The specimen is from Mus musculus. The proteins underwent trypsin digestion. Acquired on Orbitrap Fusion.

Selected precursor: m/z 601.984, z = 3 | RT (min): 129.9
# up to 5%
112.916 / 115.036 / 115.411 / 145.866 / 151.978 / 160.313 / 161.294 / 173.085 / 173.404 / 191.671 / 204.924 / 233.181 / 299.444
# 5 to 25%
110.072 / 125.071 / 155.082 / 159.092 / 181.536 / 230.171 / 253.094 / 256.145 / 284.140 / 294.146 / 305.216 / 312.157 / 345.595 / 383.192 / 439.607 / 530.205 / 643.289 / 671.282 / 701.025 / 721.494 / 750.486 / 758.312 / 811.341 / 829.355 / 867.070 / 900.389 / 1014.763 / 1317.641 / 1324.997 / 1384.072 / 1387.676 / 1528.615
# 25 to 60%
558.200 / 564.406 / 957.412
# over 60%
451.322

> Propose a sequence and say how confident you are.
  CTTDHISAAGPWLK[+304.2071] (confidence 99%)

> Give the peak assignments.
- y1, 451.322
- y2, 564.406
- y3, 750.486
- b5, 558.200
- b6, 671.282
- b7, 758.312
- b8, 829.355
- b9, 900.389
- b10, 957.412
- b8-H2O, 811.341
- a5, 530.205
- a6, 643.289
- int. GP, 155.082
- int. DH, 253.094
- int. PW-CO, 256.145
- int. PW, 284.140
- immonium H, 110.072
- immonium W, 159.092
- intact tag, 305.216

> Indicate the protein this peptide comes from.
Aconitate hydratase, mitochondrial (Aco2, Q99KI0), residues 592 to 605.

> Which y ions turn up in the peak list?
y1, y2 and y3.

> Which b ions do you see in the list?
b5, b6, b7, b8, b9 and b10.

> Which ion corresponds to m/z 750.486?
The ion at m/z 750.486 is y3, corresponding to the last 3 residues (WLK), charge 1+.